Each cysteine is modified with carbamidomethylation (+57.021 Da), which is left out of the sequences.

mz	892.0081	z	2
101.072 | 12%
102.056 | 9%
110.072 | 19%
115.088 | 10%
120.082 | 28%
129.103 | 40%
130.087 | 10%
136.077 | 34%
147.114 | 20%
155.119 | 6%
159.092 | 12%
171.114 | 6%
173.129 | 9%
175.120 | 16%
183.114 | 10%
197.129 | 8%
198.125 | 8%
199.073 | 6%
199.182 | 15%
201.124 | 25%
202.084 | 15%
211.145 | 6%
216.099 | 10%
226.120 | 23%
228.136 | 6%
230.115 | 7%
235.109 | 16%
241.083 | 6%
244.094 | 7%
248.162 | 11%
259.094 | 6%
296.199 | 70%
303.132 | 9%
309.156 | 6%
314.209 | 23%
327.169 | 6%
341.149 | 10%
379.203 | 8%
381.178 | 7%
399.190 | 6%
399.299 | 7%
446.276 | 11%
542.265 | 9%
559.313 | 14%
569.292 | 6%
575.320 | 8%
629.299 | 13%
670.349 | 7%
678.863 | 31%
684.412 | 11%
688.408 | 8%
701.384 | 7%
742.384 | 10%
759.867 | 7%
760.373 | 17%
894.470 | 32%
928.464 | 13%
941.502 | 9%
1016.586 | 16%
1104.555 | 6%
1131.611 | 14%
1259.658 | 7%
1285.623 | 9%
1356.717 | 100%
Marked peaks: 175.120 y1, 446.276 y4, 575.320 y5, 688.408 y6, 1016.586 y9, 1131.611 y10, 1259.658 y11, 1356.717 y12, 678.863 y12++, 201.124 b2, 314.209 b3, 670.349 y12-NH3++, 183.114 b2-H2O, 296.199 b3-H2O, 173.129 a2, 341.149 int. PQD, 101.072 imm(Q), 102.056 imm(E)
Proposed peptides:
1) LSIIPQDSQLLEGTIR 0.99
PTMs: none; Calculated mass: 1781.9887 Da; Mass error: +7.2 ppm; Bonds covered: 10 of 15; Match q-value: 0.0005; Protein's organism: Candida albicans; Observed mass: 1782.002 Da; Order not shown by the fragments: L1-S2, S8-L10, G13-I15

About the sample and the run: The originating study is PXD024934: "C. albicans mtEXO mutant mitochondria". Sample from Candida albicans. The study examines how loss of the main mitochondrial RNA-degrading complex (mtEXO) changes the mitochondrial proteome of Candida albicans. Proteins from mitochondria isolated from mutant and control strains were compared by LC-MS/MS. Sample conditions: material: isolated mitochondria; extract: FASP trypsin digest. The enzyme used for digestion was trypsin. Fragmentation: HCD; instrument: LTQ Orbitrap Elite.